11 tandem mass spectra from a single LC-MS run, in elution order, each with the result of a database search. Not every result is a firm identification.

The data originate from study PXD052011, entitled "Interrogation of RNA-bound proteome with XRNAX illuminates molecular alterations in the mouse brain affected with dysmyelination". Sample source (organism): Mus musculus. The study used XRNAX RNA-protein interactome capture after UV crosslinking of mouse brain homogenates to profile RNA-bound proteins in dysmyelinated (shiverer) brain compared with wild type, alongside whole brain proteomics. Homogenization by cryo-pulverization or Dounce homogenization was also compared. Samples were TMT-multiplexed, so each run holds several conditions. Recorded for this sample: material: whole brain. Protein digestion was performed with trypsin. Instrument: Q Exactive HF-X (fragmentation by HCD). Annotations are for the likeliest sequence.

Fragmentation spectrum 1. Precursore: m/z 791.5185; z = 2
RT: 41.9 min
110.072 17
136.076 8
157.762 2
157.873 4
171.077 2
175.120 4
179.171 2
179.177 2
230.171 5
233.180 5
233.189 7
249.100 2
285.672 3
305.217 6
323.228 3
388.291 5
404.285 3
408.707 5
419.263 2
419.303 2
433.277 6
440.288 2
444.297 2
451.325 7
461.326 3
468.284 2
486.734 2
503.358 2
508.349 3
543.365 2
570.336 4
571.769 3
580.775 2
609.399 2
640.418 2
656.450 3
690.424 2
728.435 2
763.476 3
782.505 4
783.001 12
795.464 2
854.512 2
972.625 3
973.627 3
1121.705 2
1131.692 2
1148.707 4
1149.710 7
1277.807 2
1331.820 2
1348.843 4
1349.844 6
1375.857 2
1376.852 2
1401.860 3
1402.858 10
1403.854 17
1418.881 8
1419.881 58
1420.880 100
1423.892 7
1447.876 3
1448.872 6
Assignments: y1 +K(+304.21) = 451.325, y2 +G = 508.349, y3 +T = 609.399, y5 +GE = 795.464, b1 +(+304.21)-R = 461.326, b6 = 972.625, b2-NH3 = 543.365, b3-NH3 = 656.450, precursor-NH3(2+) = 782.505, whole tag = 305.217, precursor-NH3(2+) isotope = 783.001, b6 isotope = 973.627
Call: (+304.21)-RVLLGETGK(+304.21) picked at isotope +1
ID confidence: favoured, 70%

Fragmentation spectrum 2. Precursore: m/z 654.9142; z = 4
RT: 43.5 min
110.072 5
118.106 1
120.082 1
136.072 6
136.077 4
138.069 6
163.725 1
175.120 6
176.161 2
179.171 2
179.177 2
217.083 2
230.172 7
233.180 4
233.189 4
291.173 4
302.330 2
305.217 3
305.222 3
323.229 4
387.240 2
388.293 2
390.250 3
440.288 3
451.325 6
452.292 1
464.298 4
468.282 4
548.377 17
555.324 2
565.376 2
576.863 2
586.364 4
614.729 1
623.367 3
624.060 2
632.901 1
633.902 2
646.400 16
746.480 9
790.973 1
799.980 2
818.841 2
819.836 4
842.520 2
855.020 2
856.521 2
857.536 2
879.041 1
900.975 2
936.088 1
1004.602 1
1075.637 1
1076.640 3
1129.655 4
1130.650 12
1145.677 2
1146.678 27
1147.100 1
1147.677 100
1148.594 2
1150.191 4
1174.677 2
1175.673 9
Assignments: y1 +K(+304.21) = 451.325, y2 +P = 548.377, y4 +PT = 746.480, b7(2+) = 879.041, b7(3+) = 586.364, b8(3+) +L = 624.060, whole tag = 305.217
Call: (+304.21)-K(+304.21)VEEEK(+304.21)TLPTPK(+304.21) picked at isotope +1
ID confidence: uncertain, 40%

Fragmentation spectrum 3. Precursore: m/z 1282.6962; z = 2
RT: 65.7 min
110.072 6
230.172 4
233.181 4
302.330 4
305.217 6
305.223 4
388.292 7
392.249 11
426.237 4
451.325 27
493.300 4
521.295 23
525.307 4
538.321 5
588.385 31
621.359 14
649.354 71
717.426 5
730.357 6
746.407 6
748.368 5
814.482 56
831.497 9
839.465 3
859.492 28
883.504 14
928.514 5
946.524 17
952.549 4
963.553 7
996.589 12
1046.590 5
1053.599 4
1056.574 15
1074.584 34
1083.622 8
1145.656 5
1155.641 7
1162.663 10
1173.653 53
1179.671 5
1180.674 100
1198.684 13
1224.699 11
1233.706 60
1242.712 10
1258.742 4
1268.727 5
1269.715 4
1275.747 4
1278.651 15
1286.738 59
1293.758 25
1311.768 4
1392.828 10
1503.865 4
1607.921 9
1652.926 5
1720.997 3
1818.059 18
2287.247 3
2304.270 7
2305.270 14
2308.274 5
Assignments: y1 +K(+304.21) = 451.325, y2 +H = 588.385, y3 +E = 717.426, y4 +P = 814.482, y8 = 1278.651, b1 +(+304.21)-S = 392.249, b2 +E = 521.295, b3 +Q = 649.354, b4 +P = 746.407, b5 +L = 859.492, b6 +S = 946.524, b7 +Q = 1074.584, b8 +V = 1173.653, b9 +L = 1286.738, y5-H3PO4 = 883.504, y6-H3PO4 = 996.589, y7-H3PO4 = 1083.622, y8-H3PO4 = 1180.674, y9-H3PO4 = 1293.758, y10-H3PO4 = 1392.828, y12-H3PO4 = 1607.921, y13-H3PO4 = 1720.997, y14-H3PO4 = 1818.059, b6-H2O = 928.514, b7-H2O = 1056.574, b8-H2O = 1155.641, b9-H2O = 1268.727, b9-NH3 = 1269.715, b13-H3PO4 = 1652.926, a2 = 493.300, a3 = 621.359, a5 = 831.497, a7 = 1046.590, a8 = 1145.656, a9 = 1258.742, precursor-H3PO4(2+) = 1233.706, int(QPLS) = 426.237, int(PLSQV) = 525.307, Imm-H = 110.072, whole tag = 305.217
Call: (+304.21)-SEQPLSQVLPSLS(+79.97)PEHK(+304.21)
ID confidence: secure, 99%
Molecular formula: C98[13C]14H185N24[15N]4O37P
Calculated mass: 2563.3544 Da
Matched intensity: 84%
Bonds covered: 13 of 16
Source protein: Serine/arginine repetitive matrix protein 2 (Srrm2, Q8BTI8)
Residues: 1204-1220

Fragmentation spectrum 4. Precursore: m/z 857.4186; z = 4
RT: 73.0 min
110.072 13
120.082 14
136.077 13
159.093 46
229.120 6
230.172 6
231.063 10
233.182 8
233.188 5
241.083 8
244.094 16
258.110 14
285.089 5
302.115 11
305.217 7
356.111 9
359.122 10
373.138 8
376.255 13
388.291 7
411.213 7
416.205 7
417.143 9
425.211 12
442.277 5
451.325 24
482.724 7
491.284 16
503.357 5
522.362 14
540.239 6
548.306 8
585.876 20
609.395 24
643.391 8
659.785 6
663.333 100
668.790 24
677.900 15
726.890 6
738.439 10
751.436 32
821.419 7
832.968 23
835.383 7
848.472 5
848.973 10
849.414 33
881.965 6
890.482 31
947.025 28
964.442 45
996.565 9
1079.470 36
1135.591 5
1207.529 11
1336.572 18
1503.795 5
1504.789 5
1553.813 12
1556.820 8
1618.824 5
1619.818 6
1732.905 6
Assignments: y1 +K(+304.21) = 451.325, b6 = 849.414, b7 +D = 964.442, b8 +D = 1079.470, Imm-Y = 136.077, whole tag = 305.217
Call: (+304.21)-SGAAEEDDSGVEVYYREGEDEVGEPK(+304.21) picked at isotope +2
ID confidence: uncertain, 45%

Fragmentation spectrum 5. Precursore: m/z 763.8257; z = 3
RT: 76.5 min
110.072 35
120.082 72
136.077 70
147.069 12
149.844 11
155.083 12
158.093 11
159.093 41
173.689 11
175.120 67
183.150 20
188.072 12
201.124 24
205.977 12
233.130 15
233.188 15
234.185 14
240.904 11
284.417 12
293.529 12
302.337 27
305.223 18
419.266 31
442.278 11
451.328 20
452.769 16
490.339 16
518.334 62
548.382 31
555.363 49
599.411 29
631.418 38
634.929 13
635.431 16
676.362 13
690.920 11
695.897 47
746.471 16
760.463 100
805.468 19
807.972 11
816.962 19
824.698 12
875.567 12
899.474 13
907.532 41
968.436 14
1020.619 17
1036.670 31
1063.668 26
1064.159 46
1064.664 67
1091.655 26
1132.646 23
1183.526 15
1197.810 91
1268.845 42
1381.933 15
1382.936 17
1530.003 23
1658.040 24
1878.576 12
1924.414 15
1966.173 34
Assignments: y1 +R = 175.120, y5 = 555.363, y8 +PLK(+304.21) = 1197.810, y8(2+) = 599.411, y9 +A = 1268.845, y9(2+) = 634.929, y10 +L = 1381.933, y12 +EF = 1658.040, b1 +(+304.21)-N = 419.266, b2 +V = 518.334, b3 +I = 631.418, b4 +E = 760.463, b5 +F = 907.532, b6 +L = 1020.619, b7 +A = 1091.655, y1-NH3 = 158.093, a2 = 490.339, Imm-F = 120.082, y9(2+) isotope = 635.431, y10 isotope = 1382.936
Call: (+304.21)-NVIEFLAPLK(+304.21)PVAIR picked at isotope +1
ID confidence: secure, 99%
Molecular formula: C96[13C]14H184N22[15N]4O25
Calculated mass: 2287.4277 Da
Matched intensity: 45%
Bonds covered: 9 of 14
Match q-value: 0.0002
Source protein: Probable RNA-binding protein 19 (Rbm19, Q8R3C6)
Residues: 308-322

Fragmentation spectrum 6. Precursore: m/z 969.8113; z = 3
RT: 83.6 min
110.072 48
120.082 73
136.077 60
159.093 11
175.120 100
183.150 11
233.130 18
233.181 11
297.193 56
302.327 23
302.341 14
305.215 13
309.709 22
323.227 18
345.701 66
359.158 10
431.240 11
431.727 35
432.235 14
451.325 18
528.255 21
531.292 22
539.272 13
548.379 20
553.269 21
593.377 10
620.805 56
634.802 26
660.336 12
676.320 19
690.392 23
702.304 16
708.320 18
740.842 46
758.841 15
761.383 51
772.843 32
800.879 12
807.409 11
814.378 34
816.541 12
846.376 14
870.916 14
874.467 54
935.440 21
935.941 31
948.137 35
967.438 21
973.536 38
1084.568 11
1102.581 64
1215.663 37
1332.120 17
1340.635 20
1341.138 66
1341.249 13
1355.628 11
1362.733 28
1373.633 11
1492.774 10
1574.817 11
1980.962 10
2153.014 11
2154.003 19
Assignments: y1 +R = 175.120, y4 +QLD = 531.292, y5 +E = 660.336, y6 +T = 761.383, y7 +L = 874.467, y8 +V = 973.536, y9 +E = 1102.581, y10 +L = 1215.663, y11 +F = 1362.733, b3 +(+304.21)-NRN(+0.98) = 690.392, b3(2+) = 345.701, b5(2+) +GD = 431.727, b7(2+) +EN = 553.269, b8(2+) +Y = 634.802, b9(2+) +M(+15.99) = 708.320, b10(2+) +E = 772.843, b11(2+) +F = 846.376, b13(2+) +LE = 967.438, y9-H2O = 1084.568, y13-CH4SO = 1574.817, y16-CH4SO = 1980.962, y18-CH4SO = 2153.014, precursor-CH4SO(3+) = 948.137, int(TEQ) = 359.158, Imm-F = 120.082, Imm-Y = 136.077, whole tag = 305.215, y18-CH4SO isotope = 2154.003
Call: (+304.21)-NRN(+0.98)GDENYM(+15.99)EFLEVLTEQLDR picked at isotope +1
ID confidence: probable, 85%
Molecular formula: C117[13C]7H193N31[15N]2O45S
Calculated mass: 2905.3725 Da
Matched intensity: 54%
Bonds covered: 14 of 20
Source protein: Solute carrier family 12 member 5 (Slc12a5, Q91V14)
Residues: 1102-1122

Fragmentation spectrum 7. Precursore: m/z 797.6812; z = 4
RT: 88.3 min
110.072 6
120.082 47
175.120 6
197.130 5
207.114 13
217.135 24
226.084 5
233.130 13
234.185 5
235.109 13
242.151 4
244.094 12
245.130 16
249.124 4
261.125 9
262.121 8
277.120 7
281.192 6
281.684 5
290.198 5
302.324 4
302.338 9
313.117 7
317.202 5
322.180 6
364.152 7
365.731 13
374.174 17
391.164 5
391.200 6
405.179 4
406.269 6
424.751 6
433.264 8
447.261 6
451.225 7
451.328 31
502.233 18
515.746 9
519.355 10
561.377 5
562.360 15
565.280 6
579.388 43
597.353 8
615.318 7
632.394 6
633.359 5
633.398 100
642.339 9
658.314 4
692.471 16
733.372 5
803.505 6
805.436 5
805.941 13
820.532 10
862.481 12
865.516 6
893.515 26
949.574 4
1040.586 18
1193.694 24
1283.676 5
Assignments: y1 +K(+304.21) = 451.328, y2 +Q = 579.388, y2(2+) = 290.198, y3 +I = 692.471, y4 +Q = 820.532, y5 +E = 949.574, y7 +PF = 1193.694, y7(2+) = 597.353, b1 +(+304.21)-T = 406.269, b2 +L = 519.355, b3 +N = 633.398, b5 +PY = 893.515, b6 +F = 1040.586, b8 +NE = 1283.676, y2-H2O = 561.377, y2-NH3 = 562.360, y2-NH3(2+) = 281.684, y4-NH3 = 803.505, a5 = 865.516, int(SF-CO) = 207.114, int(PF-CO) = 217.135, int(NE-H2O) = 226.084, int(PY-CO) = 233.130, int(SF) = 235.109, int(QI) = 242.151, int(NE) = 244.094, int(PF) = 245.130, int(FE-CO) = 249.124, int(PY) = 261.125, int(FN) = 262.121, int(FE) = 277.120, int(ESF) = 364.152, int(PFE) = 374.174, int(FNE) = 391.164, int(FEQ) = 405.179, int(PFEQ) = 502.233, int(PFEQI) = 615.318, Imm-F = 120.082
Call: (+304.21)-TLNPYFNESFSFEIPFEQIQK(+304.21) picked at isotope +1
ID confidence: secure, 99%
Molecular formula: C138[13C]14H222N28[15N]4O42
Calculated mass: 3185.6570 Da
Matched intensity: 76%
Bonds covered: 12 of 20
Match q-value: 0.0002
Source protein: Synaptotagmin-2 (Syt2, P46097)
Residues: 335-355

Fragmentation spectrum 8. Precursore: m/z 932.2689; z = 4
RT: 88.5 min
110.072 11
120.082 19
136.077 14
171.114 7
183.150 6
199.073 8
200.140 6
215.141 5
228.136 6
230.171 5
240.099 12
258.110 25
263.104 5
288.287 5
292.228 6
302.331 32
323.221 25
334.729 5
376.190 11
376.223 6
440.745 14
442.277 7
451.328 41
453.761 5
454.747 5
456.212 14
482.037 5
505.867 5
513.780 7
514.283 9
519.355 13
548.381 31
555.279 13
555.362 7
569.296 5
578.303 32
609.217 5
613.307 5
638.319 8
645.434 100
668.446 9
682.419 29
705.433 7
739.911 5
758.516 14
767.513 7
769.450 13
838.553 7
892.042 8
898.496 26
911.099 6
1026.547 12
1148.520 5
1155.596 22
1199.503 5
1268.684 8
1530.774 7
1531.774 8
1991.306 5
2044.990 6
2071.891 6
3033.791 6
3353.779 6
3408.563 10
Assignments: y1 +K(+304.21) = 451.328, y2 +P = 548.381, y3 +P = 645.434, y3(2+) = 323.221, y4 +L = 758.516, b2 +(+304.21)-TI = 519.355, b3 +Y = 682.419, b4 +S = 769.450, b5 +E = 898.496, b6 +Q = 1026.547, b7 +E = 1155.596, b8 +I = 1268.684, b10 +FD = 1530.774, int(QV-CO) = 200.140, int(TI) = 215.141, int(QV) = 228.136, int(EQ-H2O) = 240.099, int(EQ) = 258.110, int(FD) = 263.104, int(IFD) = 376.190, int(PTEQ) = 456.212, Imm-F = 120.082, Imm-Y = 136.077, b10 isotope = 1531.774
Call: (+304.21)-TIYSEQEIFDIYYPTEQVTIQVLPPK(+304.21) picked at isotope +3
ID confidence: probable, 85%
Molecular formula: C162[13C]14H270N32[15N]4O51
Calculated mass: 3721.9992 Da
Matched intensity: 59%
Bonds covered: 12 of 25
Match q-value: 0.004
Source protein: CD166 antigen (Alcam, Q61490)
Residues: 232-257

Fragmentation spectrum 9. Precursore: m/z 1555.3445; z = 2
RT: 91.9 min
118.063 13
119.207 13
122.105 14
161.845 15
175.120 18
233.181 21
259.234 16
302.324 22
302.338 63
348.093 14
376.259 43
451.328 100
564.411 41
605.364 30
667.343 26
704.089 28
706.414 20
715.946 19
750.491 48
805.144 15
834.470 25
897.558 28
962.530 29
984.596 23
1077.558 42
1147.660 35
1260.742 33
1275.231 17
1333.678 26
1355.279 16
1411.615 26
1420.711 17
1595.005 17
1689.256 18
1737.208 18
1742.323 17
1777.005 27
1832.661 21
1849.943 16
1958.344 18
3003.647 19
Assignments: y1 +K(+304.21) = 451.328, y2 +L = 564.411, y3 +W = 750.491, y4 +F = 897.558, y5 +S = 984.596, y6 +Y = 1147.660, y7 +I = 1260.742, b1 +(+304.21)-A = 376.259, b4 +TGA = 605.364, b5 +T = 706.414, b6 +Q = 834.470, b7 +Q = 962.530, b8 +D = 1077.558, b11 +ANA = 1333.678, b12 +S = 1420.711
Call: (+304.21)-ATGATQQDANASSLLDIYSFWLK(+304.21) picked at isotope +1
ID confidence: secure, 99%
Molecular formula: C128[13C]14H220N30[15N]4O43
Calculated mass: 3107.6425 Da
Matched intensity: 51%
Bonds covered: 15 of 22
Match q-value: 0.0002
Source protein: EG331392 protein (Gm5124, B2RQA0)
Residues: 37-59

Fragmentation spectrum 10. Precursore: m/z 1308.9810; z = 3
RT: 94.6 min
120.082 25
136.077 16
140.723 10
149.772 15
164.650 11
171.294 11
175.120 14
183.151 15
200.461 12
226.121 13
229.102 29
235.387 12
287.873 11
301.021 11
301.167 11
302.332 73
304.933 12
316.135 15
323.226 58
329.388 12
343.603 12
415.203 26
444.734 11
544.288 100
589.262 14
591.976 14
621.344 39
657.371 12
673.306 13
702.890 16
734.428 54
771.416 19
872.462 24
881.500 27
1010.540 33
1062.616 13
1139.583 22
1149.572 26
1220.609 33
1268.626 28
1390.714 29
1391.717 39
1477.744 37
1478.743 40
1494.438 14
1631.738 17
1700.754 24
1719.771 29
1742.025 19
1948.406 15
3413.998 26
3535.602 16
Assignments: y1 +R = 175.120, y5 = 544.288, y6 +L = 657.371, y7 +N = 771.416, y8 +T = 872.462, y10 +NY = 1149.572, y11 +A = 1220.609, y13 +GL = 1390.714, y14 +S = 1477.744, b3 +(+304.21)-NMA = 621.344, b4 +L = 734.428, b5 +F = 881.500, b6 +E = 1010.540, b7 +E = 1139.583, b8 +E = 1268.626, b11 +M(+15.99)DT = 1631.738, y3-H2O = 301.167, b12-H2O = 1700.754, int(PQ) = 226.121, int(PM) = 229.102, int(SPM) = 316.135, int(SPMV) = 415.203, Imm-F = 120.082, Imm-Y = 136.077, y13 isotope = 1391.717, y14 isotope = 1478.743
Call: (+304.21)-NMALFEEEM(+15.99)DTSPMVSSLLSGLANYTNLPQGSR picked at isotope +2
ID confidence: probable, 95%
Molecular formula: C161[13C]7H269N41[15N]2O58S3
Calculated mass: 3921.8759 Da
Matched intensity: 61%
Bonds covered: 16 of 32
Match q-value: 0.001
Source protein: Solute carrier family 12 member 5 (Slc12a5, Q91V14)
Residues: 67-99

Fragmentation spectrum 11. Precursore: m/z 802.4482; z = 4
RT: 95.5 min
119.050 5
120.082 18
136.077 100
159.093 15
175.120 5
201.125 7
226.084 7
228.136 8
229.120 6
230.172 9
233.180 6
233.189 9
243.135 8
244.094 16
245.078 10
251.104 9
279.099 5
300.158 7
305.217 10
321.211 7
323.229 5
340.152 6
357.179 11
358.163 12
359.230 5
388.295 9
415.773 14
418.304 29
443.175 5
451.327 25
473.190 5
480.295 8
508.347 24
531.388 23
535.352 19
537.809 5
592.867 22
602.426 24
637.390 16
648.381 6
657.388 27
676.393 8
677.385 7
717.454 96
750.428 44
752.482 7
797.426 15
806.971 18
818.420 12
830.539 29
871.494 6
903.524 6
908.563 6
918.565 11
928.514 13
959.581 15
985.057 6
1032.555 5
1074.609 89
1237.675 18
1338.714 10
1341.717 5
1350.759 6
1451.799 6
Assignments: y1 +K(+304.21) = 451.327, y2 +G = 508.347, y3 +E = 637.390, y4(2+) +K(+304.21) = 535.352, y5(2+) +D = 592.867, y6(2+) +E = 657.388, y7(2+) +W = 750.428, y8(2+) +L = 806.971, y9(2+) +E = 871.494, y10(2+) +N = 928.514, y11(2+) +L = 985.057, b1 +(+304.21)-I = 418.304, b2 +L = 531.388, b3 +A = 602.426, b4 +D = 717.454, b5 +L = 830.539, b6 +E = 959.581, b7 +D = 1074.609, b8 +Y = 1237.675, b9 +L = 1350.759, y6-H2O(2+) = 648.381, int(DL-CO) = 201.125, int(NE-H2O) = 226.084, int(LN) = 228.136, int(DL) = 229.120, int(LE) = 243.135, int(NE) = 244.094, int(ED) = 245.078, int(DY-CO) = 251.104, int(DY) = 279.099, int(LAD) = 300.158, int(DLE-H2O) = 340.152, int(LNE) = 357.179, int(DLE) = 358.163, int(DLED) = 473.190, int(EDK(+304.21)) = 677.385, Imm-Y = 136.077, Imm-W = 159.093, whole tag = 305.217
Call: (+304.21)-ILADLEDYLNELWEDK(+304.21)EGK(+304.21) picked at isotope +1
ID confidence: secure, 99%
Molecular formula: C127[13C]21H232N26[15N]6O45
Calculated mass: 3204.7376 Da
Matched intensity: 80%
Bonds covered: 18 of 18
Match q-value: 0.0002
Source protein: Eukaryotic translation initiation factor 3 subunit C (Eif3c, Q8R1B4)
Residues: 109-127